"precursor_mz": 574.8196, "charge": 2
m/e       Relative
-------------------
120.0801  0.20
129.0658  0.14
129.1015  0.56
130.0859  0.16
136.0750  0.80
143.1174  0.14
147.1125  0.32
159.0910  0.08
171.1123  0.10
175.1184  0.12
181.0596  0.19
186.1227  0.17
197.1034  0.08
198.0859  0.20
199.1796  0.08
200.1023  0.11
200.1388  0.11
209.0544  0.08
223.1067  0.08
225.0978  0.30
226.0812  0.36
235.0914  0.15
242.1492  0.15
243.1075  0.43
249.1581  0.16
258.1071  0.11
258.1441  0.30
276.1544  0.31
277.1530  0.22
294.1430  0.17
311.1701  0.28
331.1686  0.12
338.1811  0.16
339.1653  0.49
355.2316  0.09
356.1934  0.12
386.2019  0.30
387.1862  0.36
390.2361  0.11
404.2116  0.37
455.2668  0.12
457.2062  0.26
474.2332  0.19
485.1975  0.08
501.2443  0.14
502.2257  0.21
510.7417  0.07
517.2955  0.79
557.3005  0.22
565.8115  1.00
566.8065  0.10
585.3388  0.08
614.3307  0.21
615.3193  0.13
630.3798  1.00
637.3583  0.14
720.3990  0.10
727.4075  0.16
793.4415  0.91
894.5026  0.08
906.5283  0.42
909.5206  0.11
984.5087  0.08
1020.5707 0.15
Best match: QNLYLLQEK
Confidence: firm, 99%
Modifications: none
Chemical formula: C52H85N13O16
Bonds covered: 8 of 8
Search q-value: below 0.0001
Source protein: Chimerin 2 (chin-1, Q965N4)
Location: 19-27
Taxon: Caenorhabditis elegans
Order taken from the database: none
Ions assigned:
- 147.1125: y(1)
- 276.1544: y(2)
- 404.2116: y(3)
- 517.2955: y(4)
- 630.3798: y(5)
- 793.4415: y(6)
- 906.5283: y(7)
- 1020.5707: y(8)
- 243.1075: b(2)
- 356.1934: b(3)
- 129.1015: y(1)-18
- 130.0859: y(1)-17
- 258.1441: y(2)-18
- 386.2019: y(3)-18
- 387.1862: y(3)-17
- 225.0978: b(2)-18
- 226.0812: b(2)-17
- 338.1811: b(3)-18
- 339.1653: b(3)-17
- 501.2443: b(4)-18
- 502.2257: b(4)-17
- 614.3307: b(5)-18
- 727.4075: b(6)-18
- 984.5087: b(8)-18
- 565.8115: parent-18^2
- 242.1492: int. LQ
- 249.1581: int. LY-28
- 258.1071: int. QE
- 277.1530: int. LY
- 355.2316: int. LLQ
- 390.2361: int. LYL
- 136.0750: imm. Y

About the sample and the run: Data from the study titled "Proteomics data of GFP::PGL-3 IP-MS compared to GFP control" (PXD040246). Sample organism: Caenorhabditis elegans. Recorded for this sample: material: embryos; treatment: heat stress (26 °C); extract: GFP-Trap immunoprecipitation. Proteolysis was carried out with trypsin. Fragmentation: HCD; instrument: Orbitrap Exploris 480.